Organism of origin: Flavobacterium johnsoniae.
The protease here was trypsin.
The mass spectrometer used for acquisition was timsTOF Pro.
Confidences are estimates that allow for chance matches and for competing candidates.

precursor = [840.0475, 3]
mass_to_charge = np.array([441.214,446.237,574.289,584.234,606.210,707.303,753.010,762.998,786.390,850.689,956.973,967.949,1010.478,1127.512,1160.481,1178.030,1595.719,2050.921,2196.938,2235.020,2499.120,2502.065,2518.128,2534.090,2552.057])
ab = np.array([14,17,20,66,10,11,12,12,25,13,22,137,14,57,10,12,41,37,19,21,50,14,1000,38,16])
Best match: YTGFDPEIGGPTTAGMNNVQGVDR + a sodium ion in place of a proton (+21.982 Da) (site open) (prob. 0.40)
Measured neutral mass: 2517.121 Da
Labelled peaks: 2518.128 -> prec; 967.949 -> y19^2; 584.234 -> b5; 1127.512 -> y22^2; 1595.719 -> b16; 2050.921 -> b20; 1178.030 -> y23^2